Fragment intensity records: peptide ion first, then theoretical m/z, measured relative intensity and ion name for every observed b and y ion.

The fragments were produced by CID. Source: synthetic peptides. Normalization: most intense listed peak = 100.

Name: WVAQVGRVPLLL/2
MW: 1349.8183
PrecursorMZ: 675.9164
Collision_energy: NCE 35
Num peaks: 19
245.186 4 y(2)
286.155 4 b(2)
357.192 2 b(3)
455.323 35 y(4)
485.251 3 b(4)
497.824 3 y(9)++
533.343 2 y(10)++
554.391 27 y(5)
584.319 8 b(5)
610.369 100 b(11)++
641.341 1 b(6)
710.492 3 y(6)
767.514 22 y(7)
797.442 9 b(7)
866.582 11 y(8)
896.510 59 b(8)
994.641 5 y(9)
1065.678 14 y(10)
1106.647 10 b(10)

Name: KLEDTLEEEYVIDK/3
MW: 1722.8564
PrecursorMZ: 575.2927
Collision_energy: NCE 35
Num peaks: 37
237.650 2 y(4)++
242.186 4 b(2)
243.632 7 b(4)++
262.140 30 y(2)
294.155 3 b(5)++
319.181 5 y(5)++
350.697 19 b(6)++
371.229 13 b(3)
375.224 45 y(3)
383.703 6 y(6)++
415.219 30 b(7)++
448.224 17 y(7)++
474.292 42 y(4)
479.740 36 b(8)++
486.256 9 b(4)
512.745 34 y(8)++
544.261 100 b(9)++
569.287 49 y(9)++
587.304 20 b(5)
619.811 4 y(10)++
625.793 32 b(10)++
637.356 68 y(5)
675.327 52 b(11)++
677.325 3 y(11)++
700.388 56 b(6)
731.869 66 b(12)++
741.846 7 y(12)++
766.398 29 y(6)
789.383 33 b(13)++
798.388 3 y(13)++
829.430 26 b(7)
895.441 47 y(7)
958.473 9 b(8)
1024.483 13 y(8)
1087.515 5 b(9)
1250.579 2 b(10)
1349.647 2 b(11)

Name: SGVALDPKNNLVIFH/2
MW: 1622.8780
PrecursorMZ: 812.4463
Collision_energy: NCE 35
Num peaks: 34
244.129 2 b(3)
303.145 17 y(2)
315.166 5 b(4)
384.716 2 b(8)++
416.229 11 y(3)
428.250 9 b(5)
428.737 1 y(7)++
515.298 9 y(4)
541.311 16 y(9)++
543.277 21 b(6)
555.301 7 b(11)++
598.825 4 y(10)++
604.835 11 b(12)++
628.382 2 y(5)
640.330 4 b(7)
655.367 11 y(11)++
661.377 11 b(13)++
690.885 16 y(12)++
734.912 13 b(14)++
740.420 13 y(13)++
742.425 8 y(6)
768.425 25 b(8)
768.930 24 y(14)++
856.468 5 y(7)
984.562 2 y(8)
996.511 6 b(10)
1081.615 100 y(9)
1109.595 7 b(11)
1196.642 15 y(10)
1208.663 15 b(12)
1309.726 5 y(11)
1321.747 29 b(13)
1380.763 3 y(12)
1468.816 25 b(14)

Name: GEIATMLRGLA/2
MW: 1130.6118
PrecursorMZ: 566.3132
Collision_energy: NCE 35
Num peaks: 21
203.139 4 y(2)
260.160 3 y(3)
300.155 4 b(3)
371.193 5 b(4)
416.262 10 y(4)
436.737 3 b(8)++
465.247 10 b(9)++
472.240 7 b(5)
473.281 7 y(9)++
521.789 100 b(10)++
529.346 21 y(5)
537.802 87 y(10)++
603.281 6 b(6)
660.386 6 y(6)
716.365 4 b(7)
761.434 11 y(7)
832.471 8 y(8)
872.466 15 b(8)
929.487 14 b(9)
945.555 2 y(9)
1042.571 1 b(10)

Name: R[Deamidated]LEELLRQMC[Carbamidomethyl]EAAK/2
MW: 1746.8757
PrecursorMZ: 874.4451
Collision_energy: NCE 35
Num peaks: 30
289.187 5 y(3)
418.230 1 y(4)
529.262 1 b(4)
553.776 2 y(9)++
578.260 12 y(5)
585.819 2 b(9)++
610.318 5 y(10)++
642.346 4 b(5)
665.834 5 b(10)++
674.839 9 y(11)++
709.301 9 y(6)
730.355 15 b(11)++
739.361 13 y(12)++
755.430 6 b(6)
765.874 7 b(12)++
795.903 100 y(13)++
801.392 8 b(13)++
837.359 10 y(7)
911.531 4 b(7)
993.460 7 y(8)
1039.589 5 b(8)
1106.545 5 y(9)
1170.630 9 b(9)
1219.629 8 y(10)
1330.661 4 b(10)
1348.671 4 y(11)
1459.703 10 b(11)
1530.740 2 b(12)
1590.798 2 y(13)
1601.777 3 b(13)

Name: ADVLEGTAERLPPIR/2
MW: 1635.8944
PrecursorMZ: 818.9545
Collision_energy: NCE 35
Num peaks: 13
482.309 11 y(4)
555.325 20 y(10)++
595.393 5 y(5)
619.846 1 y(11)++
676.388 2 y(12)++
725.922 100 y(13)++
731.899 1 b(14)++
751.494 6 y(6)
757.373 2 b(8)
783.436 2 y(14)++
1042.516 5 b(10)
1155.600 8 b(11)
1462.790 6 b(14)

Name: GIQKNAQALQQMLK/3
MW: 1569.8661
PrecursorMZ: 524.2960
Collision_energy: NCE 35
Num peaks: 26
171.113 6 b(2)
260.197 5 y(2)
299.171 3 b(3)
324.181 3 y(5)++
370.706 9 b(7)++
380.723 11 y(6)++
391.237 4 y(3)
406.225 17 b(8)++
416.241 6 y(7)++
427.266 2 b(4)
462.767 14 b(9)++
480.271 5 y(8)++
515.789 13 y(9)++
541.309 2 b(5)
590.825 6 b(11)++
612.346 3 b(6)
636.858 11 y(11)++
647.354 34 y(5)
656.346 14 b(12)++
700.888 100 y(12)++
712.888 35 b(13)++
740.405 4 b(7)
760.439 14 y(6)
811.442 10 b(8)
831.476 14 y(7)
924.526 2 b(9)

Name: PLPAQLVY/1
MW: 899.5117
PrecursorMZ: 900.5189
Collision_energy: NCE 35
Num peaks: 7
379.234 5 b(4)
507.293 11 b(5)
522.292 2 y(4)
620.377 43 b(6)
690.382 57 y(6)
719.445 100 b(7)
803.466 2 y(7)

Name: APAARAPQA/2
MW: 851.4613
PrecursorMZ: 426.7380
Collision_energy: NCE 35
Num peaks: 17
169.097 17 b(2)
218.114 2 y(2)
240.134 8 b(3)
311.171 5 b(4)
315.166 11 y(3)
318.185 5 b(7)++
342.693 5 y(7)++
382.214 100 b(8)++
386.203 12 y(4)
391.219 96 y(8)++
467.272 14 b(5)
538.310 14 b(6)
542.305 10 y(5)
613.342 17 y(6)
635.362 3 b(7)
684.379 54 y(7)
781.432 1 y(8)